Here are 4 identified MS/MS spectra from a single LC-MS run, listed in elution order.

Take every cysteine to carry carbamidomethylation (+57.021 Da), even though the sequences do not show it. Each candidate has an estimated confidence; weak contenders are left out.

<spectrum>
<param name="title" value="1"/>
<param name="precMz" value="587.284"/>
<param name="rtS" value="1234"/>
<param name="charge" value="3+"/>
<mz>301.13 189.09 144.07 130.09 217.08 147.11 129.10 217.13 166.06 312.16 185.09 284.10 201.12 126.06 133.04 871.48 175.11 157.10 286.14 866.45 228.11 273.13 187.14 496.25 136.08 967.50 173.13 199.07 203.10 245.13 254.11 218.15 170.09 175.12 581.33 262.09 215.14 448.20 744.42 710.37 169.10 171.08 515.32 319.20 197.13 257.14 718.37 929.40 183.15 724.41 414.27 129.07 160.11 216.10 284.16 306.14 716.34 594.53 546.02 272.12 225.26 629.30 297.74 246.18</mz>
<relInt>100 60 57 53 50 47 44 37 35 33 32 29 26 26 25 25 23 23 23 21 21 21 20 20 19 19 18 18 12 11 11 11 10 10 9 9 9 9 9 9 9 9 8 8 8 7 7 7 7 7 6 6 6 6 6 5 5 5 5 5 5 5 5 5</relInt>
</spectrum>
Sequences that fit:
- DTITTTCTGVEMFRK: 0.90
Ions assigned: a2 (189.09); y1-NH3 (130.09); b2 (217.08); y1 (147.11); y1-H2O (129.10); y3-NH3 2+ (217.13); b3-H2O (312.16); immonium C(cam) (133.04); int. GVE (286.14); y7 (866.45); y8 (967.50); b2-H2O (199.07); y4 (581.33); y5 (710.37)

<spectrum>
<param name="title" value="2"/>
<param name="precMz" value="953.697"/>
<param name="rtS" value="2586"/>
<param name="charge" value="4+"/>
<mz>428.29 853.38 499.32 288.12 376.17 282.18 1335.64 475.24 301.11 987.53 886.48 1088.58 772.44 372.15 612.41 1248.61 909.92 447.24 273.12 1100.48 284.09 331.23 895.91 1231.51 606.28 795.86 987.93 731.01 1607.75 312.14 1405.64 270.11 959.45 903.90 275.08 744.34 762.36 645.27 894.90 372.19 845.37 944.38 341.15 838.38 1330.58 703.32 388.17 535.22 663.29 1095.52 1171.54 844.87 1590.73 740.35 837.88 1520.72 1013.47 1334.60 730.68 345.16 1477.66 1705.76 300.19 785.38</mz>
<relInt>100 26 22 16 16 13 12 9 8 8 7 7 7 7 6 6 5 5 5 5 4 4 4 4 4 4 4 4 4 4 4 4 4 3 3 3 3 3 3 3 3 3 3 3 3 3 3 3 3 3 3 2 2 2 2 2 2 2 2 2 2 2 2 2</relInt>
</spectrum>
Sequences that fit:
- DATPMFVMGVNHASYAGQDIVSNASCTTNCLAPIAK: 0.90
Ions assigned: y4 (428.29); y5 (499.32); b3 (288.12); int. PMF (376.17); int. LAP (282.18); y12 (1335.64); int. PMFV (475.24); int. GQD (301.11); y9 (987.53); y8 (886.48); y10 (1088.58); y7 (772.44); int. AGQD (372.15); y6 (612.41); y11 (1248.61); int. SNA (273.12); y3 (331.23); int. PMFVM (606.28); y15-NH3 2+ (795.86); b19-H2O 2+ (987.93); y15 (1607.75); b3-H2O (270.11); y18-NH3 2+ (959.45); int. NC (275.08); b7-H2O (744.34); b6-H2O (645.27); int. VSNA (372.19); b16-H2O 2+ 13C (838.38); int. NCL (388.17); y15-NH3 (1590.73); b16-H2O 2+ (837.88); y14 (1520.72); int. CLA (345.16); int. IVS (300.19)

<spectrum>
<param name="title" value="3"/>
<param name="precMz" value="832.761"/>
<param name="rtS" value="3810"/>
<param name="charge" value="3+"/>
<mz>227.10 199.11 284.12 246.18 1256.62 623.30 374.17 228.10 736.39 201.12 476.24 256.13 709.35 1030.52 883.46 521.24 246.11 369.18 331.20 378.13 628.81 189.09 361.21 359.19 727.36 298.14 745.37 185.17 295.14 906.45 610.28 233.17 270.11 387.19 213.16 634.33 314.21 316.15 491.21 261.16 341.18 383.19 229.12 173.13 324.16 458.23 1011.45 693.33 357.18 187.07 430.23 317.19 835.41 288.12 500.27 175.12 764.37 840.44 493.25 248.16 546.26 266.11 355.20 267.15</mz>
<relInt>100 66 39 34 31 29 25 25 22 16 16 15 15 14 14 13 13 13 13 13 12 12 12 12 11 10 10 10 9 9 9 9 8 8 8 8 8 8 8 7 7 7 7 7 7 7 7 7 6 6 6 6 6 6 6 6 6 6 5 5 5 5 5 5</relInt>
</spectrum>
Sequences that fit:
- STGIADTVLVGPEPEFFLFDDVK: 0.99
Ions assigned: int. GPE (284.12); y2 (246.18); y10 (1256.62); y5 (623.30); int. PEF (374.17); b3-H2O (228.10); y6 (736.39); y4 (476.24); y8 (1030.52); y7 (883.46); int. PEFF (521.24); b3 (246.11); a4 (331.20); int. FDD (378.13); y10 2+ (628.81); b2 (189.09); y3 (361.21); b4 (359.19); b8-H2O (727.36); int. DTV-H2O (298.14); b8 (745.37); int. ADT-H2O (270.11); int. ADTV (387.19); int. PEFFL (634.33); int. TVL (314.21); int. DTV (316.15); int. LFDD (491.21); b4-H2O (341.18); int. VGPE (383.19); int. PEP (324.16); y4-H2O (458.23); y11 2+ (693.33); int. GIAD (357.18); b5 (430.23); int. ADT (288.12); b9-H2O (840.44); int. GPE-H2O (266.11)

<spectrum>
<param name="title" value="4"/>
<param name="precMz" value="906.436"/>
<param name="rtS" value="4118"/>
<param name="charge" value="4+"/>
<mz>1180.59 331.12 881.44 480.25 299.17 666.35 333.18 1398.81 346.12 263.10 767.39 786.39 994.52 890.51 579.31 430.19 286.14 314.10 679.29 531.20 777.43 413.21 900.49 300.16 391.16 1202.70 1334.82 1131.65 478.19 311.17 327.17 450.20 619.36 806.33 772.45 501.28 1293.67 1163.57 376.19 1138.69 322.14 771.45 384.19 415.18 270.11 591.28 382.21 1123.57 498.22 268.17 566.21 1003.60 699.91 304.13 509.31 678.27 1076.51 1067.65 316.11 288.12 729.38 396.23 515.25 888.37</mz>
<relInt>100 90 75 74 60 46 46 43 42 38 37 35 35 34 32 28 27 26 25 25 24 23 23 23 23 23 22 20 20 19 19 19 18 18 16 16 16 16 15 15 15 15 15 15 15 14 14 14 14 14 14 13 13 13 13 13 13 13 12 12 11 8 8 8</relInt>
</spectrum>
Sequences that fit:
- ASENEFAGVLGYTEDAVVSQDFIGEINTSVFDAK: 0.90
Ions assigned: y11 (1180.59); int. SEN (331.12); y8 (881.44); y4 (480.25); y6 (666.35); y3 (333.18); int. TED (346.12); y7 (767.39); y9 (994.52); y5 (579.31); int. VSQD (430.19); int. DAV (286.14); b5 (531.20); int. IGE (300.16); int. NEF (391.16); int. SQDF (478.19); b8 (806.33); y12 (1293.67); y11-NH3 (1163.57); int. DFI (376.19); int. GYT (322.14); int. EDAV (415.18); b3-H2O (270.11); y10 (1123.57); int. GYT-H2O (304.13); b6 (678.27); int. EDA (316.11); b3 (288.12); b9-NH3 (888.37)

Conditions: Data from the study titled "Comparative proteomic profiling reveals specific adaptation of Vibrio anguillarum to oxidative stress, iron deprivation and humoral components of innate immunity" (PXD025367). Sample organism: Vibrio anguillarum. Enzyme: trypsin. Instrument = Q Exactive; fragmentation = HCD.